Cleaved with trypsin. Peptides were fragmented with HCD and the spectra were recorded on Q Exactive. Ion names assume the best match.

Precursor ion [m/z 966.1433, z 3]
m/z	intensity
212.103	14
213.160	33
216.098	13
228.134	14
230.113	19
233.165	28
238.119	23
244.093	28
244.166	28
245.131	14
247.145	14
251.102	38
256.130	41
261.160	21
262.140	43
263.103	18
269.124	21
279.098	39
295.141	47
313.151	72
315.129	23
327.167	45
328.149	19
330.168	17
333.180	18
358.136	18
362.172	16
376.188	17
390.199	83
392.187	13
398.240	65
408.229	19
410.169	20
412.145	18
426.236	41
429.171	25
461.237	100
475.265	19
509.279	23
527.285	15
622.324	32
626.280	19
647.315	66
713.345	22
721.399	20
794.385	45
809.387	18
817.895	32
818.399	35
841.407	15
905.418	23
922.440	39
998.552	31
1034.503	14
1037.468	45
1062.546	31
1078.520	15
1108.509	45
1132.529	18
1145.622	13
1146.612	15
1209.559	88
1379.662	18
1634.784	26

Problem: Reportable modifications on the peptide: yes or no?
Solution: Negative.

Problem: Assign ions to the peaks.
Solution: {"b2": 213.16, "int(GTG)": 216.10, "int(LF-CO)": 233.17, "int(PGT-H2O)": 238.12, "int(NE)": 244.09, "int(FV)": 247.15, "int(PGT)": 256.13, "int(LF)": 261.16, "y2": 262.14, "int(FD)": 263.10, "int(PGTG)": 313.15, "int(NEA)": 315.13, "y3": 333.18, "int(NNE)": 358.14, "int(DFV)": 362.17, "int(LFD)": 376.19, "y4": 390.20, "int(FDF)": 410.17, "int(PGTGI)": 426.24, "int(NNEA)": 429.17, "y5": 461.24, "int(PGTGIT)": 527.29, "b5": 622.32, "y6": 647.32, "b6": 721.40, "y7": 794.39, "y16-NH3^2+": 809.39, "y16^2+": 817.90, "y16^2+ M+1": 818.40, "y8-NH3": 905.42, "y8": 922.44, "y9": 1037.47, "b9": 1078.52, "y10": 1108.51, "b10-NH3": 1132.53, "y11": 1209.56, "y13": 1379.66, "y16": 1634.78}

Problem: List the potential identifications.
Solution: VLFDFVNNEAIPGTGITADQFWAGADK (99%)

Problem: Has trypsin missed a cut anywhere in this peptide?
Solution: Missed cleavages: none.

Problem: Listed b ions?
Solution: b2, b5, b6 and b9.

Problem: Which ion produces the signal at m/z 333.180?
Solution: m/z 333.180, ion y3, the last 3 residues (ADK), charge 1+.

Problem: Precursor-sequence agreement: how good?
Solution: The deviation from the calculated m/z of 966.1433 is +0.1 ppm.